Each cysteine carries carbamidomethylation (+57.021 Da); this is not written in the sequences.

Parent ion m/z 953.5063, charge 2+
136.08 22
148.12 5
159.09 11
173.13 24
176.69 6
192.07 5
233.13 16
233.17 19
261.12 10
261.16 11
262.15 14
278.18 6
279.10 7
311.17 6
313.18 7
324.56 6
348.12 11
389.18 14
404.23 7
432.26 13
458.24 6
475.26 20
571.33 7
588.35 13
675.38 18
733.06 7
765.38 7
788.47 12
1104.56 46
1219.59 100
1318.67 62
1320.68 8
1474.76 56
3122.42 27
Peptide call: FIK[+43.0058]GVVDSNDLSLNVSR (90%)
PTMs: carbamylation on K3
Monoisotopic mass: 1904.9956 Da
Mass error: +1.3 ppm
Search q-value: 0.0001
Fragment ions: 1219.59 [y11]; 1318.67 [b12]; 1474.76 [y14]; 1104.56 [y10]; 475.26 [y4]; 233.17 [a2]; 675.38 [y6]; 262.15 [y2]; 588.35 [b5]; 432.26 [b3]; 788.47 [y7]; 261.16 [b2]; 571.33 [b5-NH3]; 458.24 [y4-NH3]

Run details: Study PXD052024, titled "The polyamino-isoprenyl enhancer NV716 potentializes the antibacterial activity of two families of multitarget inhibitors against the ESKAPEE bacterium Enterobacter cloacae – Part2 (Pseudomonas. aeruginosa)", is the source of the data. The analysed material came from Pseudomonas aeruginosa BWHPSA046. Conditions of this sample: strain: PAO1; material: total cell lysate; extract: streptavidin enrichment of desthiobiotin-clicked proteins. Digestion protease: trypsin. Spectrometer: Q Exactive Plus. The peak lists were processed by MaxQuant, which moves fragments of known charge to their 1+ m/z.